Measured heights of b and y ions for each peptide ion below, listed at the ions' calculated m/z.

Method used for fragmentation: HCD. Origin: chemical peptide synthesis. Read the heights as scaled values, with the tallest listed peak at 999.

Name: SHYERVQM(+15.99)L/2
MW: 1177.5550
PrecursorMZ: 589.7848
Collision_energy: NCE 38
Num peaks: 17
132.10 21 y1
225.10 999 b2
279.14 42 y2
337.16 42 b5++
386.69 10 b6++
388.16 114 b3
407.20 62 y3
450.72 125 b7++
506.26 21 y4
517.20 21 b4
546.27 42 y8++
662.37 31 y5
673.31 73 b5
772.37 42 b6
791.41 94 y6
900.43 73 b7
954.47 281 y7

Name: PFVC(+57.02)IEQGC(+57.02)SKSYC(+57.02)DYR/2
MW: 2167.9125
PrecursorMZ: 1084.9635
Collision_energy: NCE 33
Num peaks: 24
175.12 120 y1
245.13 739 b2
338.18 999 y2
344.20 360 b3
453.21 40 y3
504.23 430 b4
613.24 90 y4
617.31 70 b5
746.35 80 b6
776.30 90 y5
776.81 40 y12++
863.34 260 y6
874.41 40 b7
913.37 130 y14++
962.90 130 y15++
991.43 70 y7
1036.44 80 y16++
1078.46 110 y8
1238.49 140 y9
1295.51 440 y10
1423.57 290 y11
1552.62 360 y12
1665.70 160 y13
1825.73 160 y14

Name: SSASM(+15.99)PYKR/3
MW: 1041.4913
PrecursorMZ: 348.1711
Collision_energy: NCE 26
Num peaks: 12
175.07 170 b2
175.12 150 y1
246.11 40 b3
282.17 100 y4++
303.21 50 y2
355.69 150 y5++
399.20 430 y6++
434.72 599 y7++
478.24 330 y8++
563.33 999 y4
710.37 80 y5
797.40 90 y6